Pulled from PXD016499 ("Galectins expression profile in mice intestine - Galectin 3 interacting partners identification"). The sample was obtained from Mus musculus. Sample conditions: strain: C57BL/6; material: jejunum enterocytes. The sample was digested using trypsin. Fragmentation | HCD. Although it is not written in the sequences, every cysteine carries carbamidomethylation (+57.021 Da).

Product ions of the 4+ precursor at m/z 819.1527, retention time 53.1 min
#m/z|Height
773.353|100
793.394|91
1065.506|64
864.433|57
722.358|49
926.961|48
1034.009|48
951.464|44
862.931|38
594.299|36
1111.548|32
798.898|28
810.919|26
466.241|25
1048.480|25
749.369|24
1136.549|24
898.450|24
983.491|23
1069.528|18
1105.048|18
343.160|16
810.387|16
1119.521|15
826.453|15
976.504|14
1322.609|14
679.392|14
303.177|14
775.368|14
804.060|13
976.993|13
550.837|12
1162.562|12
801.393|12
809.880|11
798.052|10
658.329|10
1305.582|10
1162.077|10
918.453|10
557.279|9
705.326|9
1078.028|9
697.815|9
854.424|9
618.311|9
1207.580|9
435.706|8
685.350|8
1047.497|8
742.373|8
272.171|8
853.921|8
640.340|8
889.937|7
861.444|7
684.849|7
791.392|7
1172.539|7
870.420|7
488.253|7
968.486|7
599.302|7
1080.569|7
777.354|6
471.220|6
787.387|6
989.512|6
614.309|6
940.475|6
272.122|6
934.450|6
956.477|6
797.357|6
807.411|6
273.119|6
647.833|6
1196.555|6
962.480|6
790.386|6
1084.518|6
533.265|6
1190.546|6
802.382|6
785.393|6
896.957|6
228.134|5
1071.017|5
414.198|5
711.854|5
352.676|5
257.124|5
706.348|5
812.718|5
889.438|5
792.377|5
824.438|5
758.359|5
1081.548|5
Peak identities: 228.134 (internal-VQ), 257.124 (internal-QQ), 272.122 (internal-GVD), 273.119 (internal-QSG), 303.177 (y2), 343.160 (internal-AGVD), 435.706 (b8 2+), 466.241 (y3), 557.279 (b5), 594.299 (y4), 599.302 (b16 3+), 618.311 (b17 3+), 658.329 (b6), 684.849 (b12 2+), 685.350 (b12 2+ isotope), 705.326 (y5-NH3), 722.358 (y5), 749.369 (b13 2+), 773.353 (b7), 775.368 (y15 2+), 790.386 (b14-NH3 2+), 793.394 (y6), 798.898 (b14 2+), 804.060 (b23 3+), 853.921 (b15-H2O 2+), 854.424 (b15-NH3 2+), 862.931 (b15 2+), 864.433 (y7), 889.438 (b16-H2O 2+), 889.937 (b16-NH3 2+), 898.450 (b16 2+), 918.453 (b17-NH3 2+), 926.961 (b17 2+), 951.464 (y8), 976.504 (b18 2+), 983.491 (b9), 1034.009 (b19 2+), 1047.497 (y9-H2O), 1048.480 (y9-NH3), 1065.506 (y9), 1069.528 (b20 2+), 1105.048 (b21 2+), 1111.548 (b10), 1119.521 (y10-NH3), 1136.549 (y10), 1162.077 (b22 2+), 1190.546 (y11-NH3), 1207.580 (y11), 1305.582 (y12-NH3), 1322.609 (y12)
Top hit: RQSGQTDPLQKEEVQAGVDAANSAAQQYQR (0.99)
Elemental formula: C134H217N45O51
Calculated mass: 3272.5770 Da
Explained intensity: 74%
Cleavages seen: 23 of 29
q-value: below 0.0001